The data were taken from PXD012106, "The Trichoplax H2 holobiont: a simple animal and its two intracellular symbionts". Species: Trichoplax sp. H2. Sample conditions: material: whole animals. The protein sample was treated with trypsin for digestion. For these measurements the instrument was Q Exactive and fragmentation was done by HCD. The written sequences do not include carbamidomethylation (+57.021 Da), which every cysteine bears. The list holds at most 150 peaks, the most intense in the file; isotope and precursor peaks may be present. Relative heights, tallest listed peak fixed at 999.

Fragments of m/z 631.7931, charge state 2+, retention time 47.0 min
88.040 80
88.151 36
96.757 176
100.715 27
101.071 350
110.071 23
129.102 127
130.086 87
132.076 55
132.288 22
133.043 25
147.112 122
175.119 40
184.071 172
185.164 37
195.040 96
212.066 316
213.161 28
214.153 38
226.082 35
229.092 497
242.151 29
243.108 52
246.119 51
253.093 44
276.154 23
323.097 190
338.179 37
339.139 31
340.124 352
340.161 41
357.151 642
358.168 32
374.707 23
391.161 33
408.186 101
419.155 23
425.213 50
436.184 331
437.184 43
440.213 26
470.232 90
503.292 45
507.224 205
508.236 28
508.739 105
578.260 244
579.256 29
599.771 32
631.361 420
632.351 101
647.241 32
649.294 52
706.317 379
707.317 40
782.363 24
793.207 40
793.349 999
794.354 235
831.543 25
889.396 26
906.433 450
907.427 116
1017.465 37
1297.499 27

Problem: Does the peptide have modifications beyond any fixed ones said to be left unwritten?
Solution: No reportable modification.

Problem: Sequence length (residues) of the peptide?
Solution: A total of 12 residues.

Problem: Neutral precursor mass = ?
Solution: The neutral mass is 1261.572 Da, from (m/z − 1.00728) × 2.

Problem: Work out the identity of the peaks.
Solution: 147.112 [y1 +K] | 276.154 [y2 +E] | 436.184 [y3 +C] | 507.224 [y4 +A] | 578.260 [y5 +A] | 649.294 [y6 +A] | 706.317 [y7 +G] | 793.349 [y8 +S] | 906.433 [y9 +L] | 229.092 [b2 +NN] | 357.151 [b3 +Q] | 470.232 [b4 +L] | 129.102 [y1-H2O] | 130.086 [y1-NH3] | 419.155 [y3-NH3] | 1017.465 [y10-NH3] | 508.739 [y10-H2O^2] | 212.066 [b2-NH3] | 339.139 [b3-H2O] | 340.124 [b3-NH3] | 214.153 [QL-CO internal] | 242.151 [QL internal] | 243.108 [NQ internal] | 101.071 [immonium Q] | 133.043 [immonium C(cam)] | 437.184 [y3 isotope] | 707.317 [y7 isotope] | 794.354 [y8 isotope]

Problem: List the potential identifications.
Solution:
* NNQLSGAAACEK | confident

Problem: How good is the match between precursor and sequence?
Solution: Using the theoretical m/z of 631.7933, one obtains an error of -0.4 ppm.

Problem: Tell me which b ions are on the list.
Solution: b2, b3 and b4.

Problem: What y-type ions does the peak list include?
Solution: y1, y2, y3, y4, y5, y6, y7, y8 and y9.

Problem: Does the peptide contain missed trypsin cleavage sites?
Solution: Zero.